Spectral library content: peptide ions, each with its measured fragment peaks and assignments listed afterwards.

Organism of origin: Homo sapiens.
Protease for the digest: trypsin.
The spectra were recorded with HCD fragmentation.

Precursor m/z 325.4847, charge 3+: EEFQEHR
110.072 136 [Imm-H] / 112.088 33 [Imm-R-NH3]
115.088 15 / 116.072 17
120.082 999 [Imm-F] / 129.067 68
130.051 25 / 130.099 21
156.078 18 / 156.594 79 [y2²⁺]
158.094 22 [y1-NH3] / 165.104 137
167.083 129 / 174.993 14
175.120 449 [y1] / 186.093 32
195.078 204 / 212.109 135 [y3-H2O²⁺]
213.088 89 / 213.995 106
223.072 20 / 231.115 202
240.101 22 [internal QE-H2O] / 241.083 139 [b2-H2O]
249.100 52 [internal EH-H2O] / 249.125 14
256.017 105 / 256.999 17
258.109 18 [internal QE] / 259.110 132
266.978 20 / 267.110 33 [internal EH]
267.628 70 / 268.124 15
276.139 314 [y4-H2O²⁺] / 276.632 534 [y4-NH3²⁺]
284.012 15 / 285.146 26 [y4²⁺]
294.168 33 [y2-H2O] / 295.154 17 [y2-NH3]
296.796 14 / 312.180 488 [y2]
341.162 172 / 342.149 77
358.642 18 / 358.679 149 [y5²⁺]
377.162 49 / 378.146 35
387.169 20 / 396.155 14
396.678 19 / 405.194 17
405.684 81 / 414.197 83 [y6-H2O²⁺]
423.214 68 [y3-H2O] / 441.223 327 [y3]
495.241 15 / 534.247 23
551.275 54 [y4-H2O] / 552.258 150 [y4-NH3]
569.284 191 [y4] / 651.556 20
757.726 17 / 775.195 17
Probability: 0.99

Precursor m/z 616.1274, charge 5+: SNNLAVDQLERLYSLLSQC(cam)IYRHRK
280.993 31 / 308.189 33
316.126 68 [b3] / 338.134 42
429.211 82 [b4] / 439.076 42
449.060 41 / 500.247 75 [b5]
516.781 78 [y7²⁺] / 528.619 81
560.279 93 / 566.266 86
580.811 82 [y8²⁺] / 599.311 62 [b6]
611.295 52 / 620.816 78 [b11²⁺]
624.325 999 [y9²⁺] / 640.348 61
679.347 65 / 680.866 582 [y10²⁺]
688.366 52 / 688.618 81
692.908 52 / 696.898 175
697.391 68 / 708.051 94 [y16³⁺]
708.388 212 [y16³⁺+i] / 737.410 61 [y11²⁺]
745.745 265 [y17³⁺] / 780.925 196 [y12²⁺]
782.759 55 / 783.089 150
786.382 61 / 788.430 158 [y18³⁺]
788.765 258 [y18³⁺+i] / 790.099 53
821.769 54 / 826.773 350 [y19³⁺]
827.449 90 / 859.802 71 [y20³⁺]
860.132 159 [y20³⁺+i] / 883.474 141 [y21³⁺]
884.143 215 / 925.498 62
1521.080 64 / 2627.629 60
Probability: 0.99

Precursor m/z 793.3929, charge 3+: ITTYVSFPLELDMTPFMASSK
171.115 27 / 173.130 53
183.150 65 [internal PL-CO] / 183.515 42
187.145 50 [a2] / 211.144 49 [internal PL]
215.139 58 [b2] / 217.134 53
229.120 31 [internal LD] / 243.135 35 [internal LE]
298.179 69 [b3-H2O] / 318.742 36
321.176 52 [y3] / 340.187 276 [internal PLE]
348.155 69 / 349.140 40
358.163 44 [internal ELD] / 376.168 66 [internal PFM]
384.189 44 [y7²⁺] / 384.690 47
392.214 174 [y4] / 434.716 50 [y8²⁺]
447.206 42 [internal PFMA] / 523.256 151 [y5]
568.296 315 [internal PLELD] / 619.035 45
679.038 57 / 681.327 48
695.347 91 / 766.975 59
767.372 999 [y7] / 771.900 54
776.407 78 / 802.400 56
812.413 66 [b7] / 868.426 369 [y8]
870.424 82 / 916.517 62
963.988 60 / 978.998 60
987.050 58 / 988.542 56
997.533 72 / 999.471 254 [y9]
1000.461 76 / 1093.528 54
1114.492 299 [y10] / 1227.582 186 [y11]
1356.632 168 [y12] / 1357.617 58
1570.357 58
Probability: 0.99